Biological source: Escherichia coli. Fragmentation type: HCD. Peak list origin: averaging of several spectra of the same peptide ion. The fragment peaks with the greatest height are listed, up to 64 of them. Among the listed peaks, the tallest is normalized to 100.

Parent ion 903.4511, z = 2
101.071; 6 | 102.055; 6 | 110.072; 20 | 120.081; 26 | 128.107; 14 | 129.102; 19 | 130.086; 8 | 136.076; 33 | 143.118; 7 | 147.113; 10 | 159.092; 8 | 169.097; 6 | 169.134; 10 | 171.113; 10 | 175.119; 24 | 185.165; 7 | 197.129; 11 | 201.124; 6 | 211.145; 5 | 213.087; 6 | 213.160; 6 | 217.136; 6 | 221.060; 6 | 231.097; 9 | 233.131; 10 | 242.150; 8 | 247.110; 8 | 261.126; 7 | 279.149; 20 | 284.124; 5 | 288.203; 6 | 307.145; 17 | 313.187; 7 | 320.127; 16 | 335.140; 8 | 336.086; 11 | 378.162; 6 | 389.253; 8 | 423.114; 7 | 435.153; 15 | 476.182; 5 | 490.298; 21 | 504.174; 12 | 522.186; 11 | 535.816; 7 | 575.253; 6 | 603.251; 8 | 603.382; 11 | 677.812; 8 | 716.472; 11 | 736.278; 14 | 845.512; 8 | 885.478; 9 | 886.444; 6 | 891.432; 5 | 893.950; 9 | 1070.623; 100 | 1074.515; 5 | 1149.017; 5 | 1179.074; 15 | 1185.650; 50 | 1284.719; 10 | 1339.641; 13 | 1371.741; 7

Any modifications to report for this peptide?
Yes, this peptide has dioxidation on M3.

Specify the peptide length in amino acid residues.
16 residues long.

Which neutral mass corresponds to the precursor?
1804.888 Da, the result of (m/z minus 1.00728) times 2.

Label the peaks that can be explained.
y1 +R	175.119
y2 +L	288.203
y3 +T	389.253
y4 +T	490.298
y5 +I	603.382
y6 +L	716.472
y7 +E	845.512
y9 +PQ	1070.623
y9 2+	535.816
y10 +D	1185.650
y11 +V	1284.719
y12 +S	1371.741
b3 +VGM[Dioxidation]	320.127
b4 +D	435.153
b5 +S	522.186
b7 +VD	736.278
b5-H2O	504.174
b6-H2O	603.251
a2	129.102
int(DP)	213.087
int(GM[Dioxidation])	221.060
int(GM[Dioxidation]D)	336.086
int(GM[Dioxidation]DS)	423.114
Imm-Q	101.071
Imm-E	102.055

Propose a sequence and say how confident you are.
VGM[Dioxidation]DSVDPQELITTLR [firm]

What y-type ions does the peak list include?
y1, y2, y3, y4, y5, y6, y7, y9, y10, y11 and y12.

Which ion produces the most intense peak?
The peak at m/z 1070.623 is y9: the last 9 residues (PQELITTLR), charge 1+.